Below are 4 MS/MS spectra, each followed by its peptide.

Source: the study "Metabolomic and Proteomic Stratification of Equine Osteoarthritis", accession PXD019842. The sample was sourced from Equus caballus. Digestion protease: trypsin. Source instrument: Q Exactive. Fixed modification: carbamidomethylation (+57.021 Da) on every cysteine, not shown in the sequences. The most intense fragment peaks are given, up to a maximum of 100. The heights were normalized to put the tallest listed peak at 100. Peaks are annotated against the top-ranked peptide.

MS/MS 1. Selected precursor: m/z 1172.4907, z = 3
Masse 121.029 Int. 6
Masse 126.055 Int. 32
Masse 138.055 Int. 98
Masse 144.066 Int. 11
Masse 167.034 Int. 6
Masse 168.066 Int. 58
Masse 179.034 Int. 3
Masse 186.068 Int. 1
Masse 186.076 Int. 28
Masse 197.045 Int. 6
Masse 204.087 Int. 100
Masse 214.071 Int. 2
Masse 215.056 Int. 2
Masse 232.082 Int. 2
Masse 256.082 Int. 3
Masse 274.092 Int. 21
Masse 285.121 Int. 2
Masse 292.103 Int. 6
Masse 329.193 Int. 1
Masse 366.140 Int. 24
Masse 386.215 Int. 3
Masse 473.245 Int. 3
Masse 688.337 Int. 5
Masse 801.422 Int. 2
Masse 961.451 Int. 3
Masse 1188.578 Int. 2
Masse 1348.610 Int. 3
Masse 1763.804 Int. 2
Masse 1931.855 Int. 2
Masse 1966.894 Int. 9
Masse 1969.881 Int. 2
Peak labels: 329.193 y3, 386.215 y4, 473.245 y5, 688.337 y8, 801.422 y9, 961.451 y10, 1188.578 y12, 1348.610 y13, 285.121 b3-H2O, 138.055 HexNAc fragment oxonium, 144.066 HexNAc fragment oxonium, 168.066 HexNAc-2H2O oxonium, 186.076 HexNAc-H2O oxonium, 204.087 HexNAc oxonium, 274.092 NeuAc-H2O oxonium, 292.103 NeuAc oxonium, 366.140 HexHexNAc oxonium, 1763.804 Y0, 1966.894 Y1
Assignment: NSTLCNLCIGSASGPGR and an N-glycan of composition HexNAc4Hex4NeuAc1 (+1751.624 Da), position not fixed by the fragments, probability 90%

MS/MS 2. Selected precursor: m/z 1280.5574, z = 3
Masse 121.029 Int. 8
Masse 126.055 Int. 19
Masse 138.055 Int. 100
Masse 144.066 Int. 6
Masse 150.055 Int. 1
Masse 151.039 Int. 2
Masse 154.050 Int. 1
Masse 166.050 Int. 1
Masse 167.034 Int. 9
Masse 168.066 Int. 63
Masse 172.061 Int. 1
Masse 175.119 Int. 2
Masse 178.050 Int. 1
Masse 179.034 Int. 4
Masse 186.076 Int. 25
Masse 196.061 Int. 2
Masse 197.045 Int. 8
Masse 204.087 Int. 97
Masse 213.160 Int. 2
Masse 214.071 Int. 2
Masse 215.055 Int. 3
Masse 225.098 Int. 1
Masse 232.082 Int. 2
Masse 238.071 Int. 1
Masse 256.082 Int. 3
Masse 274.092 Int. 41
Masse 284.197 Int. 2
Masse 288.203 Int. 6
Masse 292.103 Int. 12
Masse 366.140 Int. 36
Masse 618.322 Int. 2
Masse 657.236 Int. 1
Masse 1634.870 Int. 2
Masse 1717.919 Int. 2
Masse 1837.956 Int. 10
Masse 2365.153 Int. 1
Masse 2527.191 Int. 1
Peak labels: 175.119 y1, 288.203 y2, 618.322 y5, 213.160 b2, 284.197 b3, 138.055 HexNAc fragment oxonium, 144.066 HexNAc fragment oxonium, 168.066 HexNAc-2H2O oxonium, 186.076 HexNAc-H2O oxonium, 204.087 HexNAc oxonium, 274.092 NeuAc-H2O oxonium, 292.103 NeuAc oxonium, 366.140 HexHexNAc oxonium, 657.236 HexHexNAcNeuAc oxonium, 1634.870 Y0, 1837.956 Y1, 2365.153 Y4, 2527.191 Y5
Assignment: VLAITYLN[Glycan:HexNAc4Hex5NeuAc2]ESQDLR, probability 90%
Formula: C156H255N25O85
From protein: Histidine-rich glycoprotein (hrg, A0A915VF08)

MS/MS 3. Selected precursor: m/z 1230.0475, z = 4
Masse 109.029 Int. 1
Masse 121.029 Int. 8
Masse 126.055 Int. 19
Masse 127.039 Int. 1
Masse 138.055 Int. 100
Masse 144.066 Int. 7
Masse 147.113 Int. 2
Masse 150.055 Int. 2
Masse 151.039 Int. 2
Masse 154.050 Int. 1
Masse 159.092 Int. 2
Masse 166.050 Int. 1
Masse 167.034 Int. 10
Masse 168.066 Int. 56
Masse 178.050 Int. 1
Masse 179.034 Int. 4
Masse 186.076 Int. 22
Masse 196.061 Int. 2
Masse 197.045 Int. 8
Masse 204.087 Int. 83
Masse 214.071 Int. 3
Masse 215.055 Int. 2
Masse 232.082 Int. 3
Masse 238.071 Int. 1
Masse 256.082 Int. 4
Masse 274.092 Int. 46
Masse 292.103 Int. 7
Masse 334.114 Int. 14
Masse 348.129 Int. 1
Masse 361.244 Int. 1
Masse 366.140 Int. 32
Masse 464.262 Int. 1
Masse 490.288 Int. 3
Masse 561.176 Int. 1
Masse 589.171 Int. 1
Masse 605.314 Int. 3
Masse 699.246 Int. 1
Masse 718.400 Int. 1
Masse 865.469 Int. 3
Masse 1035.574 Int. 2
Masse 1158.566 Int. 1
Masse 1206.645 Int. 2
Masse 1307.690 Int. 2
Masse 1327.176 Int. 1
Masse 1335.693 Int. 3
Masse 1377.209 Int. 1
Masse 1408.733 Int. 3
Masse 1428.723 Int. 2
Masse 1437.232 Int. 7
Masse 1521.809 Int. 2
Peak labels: 147.113 y1, 361.244 y3, 490.288 y4, 605.314 y5, 718.400 y6, 865.469 y7, 1035.574 y9, 1206.645 y11, 1307.690 y12, 1408.733 y13, 1521.809 y14, 464.262 b4, 138.055 HexNAc fragment oxonium, 144.066 HexNAc fragment oxonium, 168.066 HexNAc-2H2O oxonium, 186.076 HexNAc-H2O oxonium, 204.087 HexNAc oxonium, 274.092 NeuAc-H2O oxonium, 292.103 NeuAc oxonium, 366.140 HexHexNAc oxonium, 1335.693 Y0++, 1437.232 Y1++
Assignment: VLN[Glycan:HexNAc5Hex4NeuAc2]HSDNQLQLTTGNGLFIDETLK at M+1, probability 90%
Formula: C202H327N39O101

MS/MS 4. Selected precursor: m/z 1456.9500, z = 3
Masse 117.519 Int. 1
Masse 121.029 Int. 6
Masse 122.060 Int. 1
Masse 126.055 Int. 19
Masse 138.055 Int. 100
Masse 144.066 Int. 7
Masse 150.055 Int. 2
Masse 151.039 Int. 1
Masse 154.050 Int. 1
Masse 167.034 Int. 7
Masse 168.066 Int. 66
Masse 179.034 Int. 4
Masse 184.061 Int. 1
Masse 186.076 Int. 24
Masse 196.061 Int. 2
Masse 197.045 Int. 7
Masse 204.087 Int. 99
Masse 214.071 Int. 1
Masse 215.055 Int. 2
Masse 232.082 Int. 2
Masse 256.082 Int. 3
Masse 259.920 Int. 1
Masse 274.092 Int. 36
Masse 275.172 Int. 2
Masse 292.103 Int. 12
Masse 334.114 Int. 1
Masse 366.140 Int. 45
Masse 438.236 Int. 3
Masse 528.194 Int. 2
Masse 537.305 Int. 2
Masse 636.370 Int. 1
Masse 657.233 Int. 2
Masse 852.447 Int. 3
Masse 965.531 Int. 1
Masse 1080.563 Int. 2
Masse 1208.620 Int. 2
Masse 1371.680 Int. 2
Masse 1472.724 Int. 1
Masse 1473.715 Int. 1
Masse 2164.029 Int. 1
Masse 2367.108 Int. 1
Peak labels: 275.172 y3, 438.236 y4, 537.305 y5, 636.370 y6, 852.447 y8, 965.531 y9, 1080.563 y10, 1208.620 y11, 1371.680 y12, 1472.724 y13, 138.055 HexNAc fragment oxonium, 144.066 HexNAc fragment oxonium, 168.066 HexNAc-2H2O oxonium, 186.076 HexNAc-H2O oxonium, 204.087 HexNAc oxonium, 274.092 NeuAc-H2O oxonium, 292.103 NeuAc oxonium, 366.140 HexHexNAc oxonium, 528.194 Hex2HexNAc oxonium, 657.233 HexHexNAcNeuAc oxonium, 2164.029 Y0, 2367.108 Y1
Assignment: SITFN[Glycan:HexNAc4Hex5NeuAc2]ETYQDISEVVYGAK, probability 90%
Formula: C181H282N28O95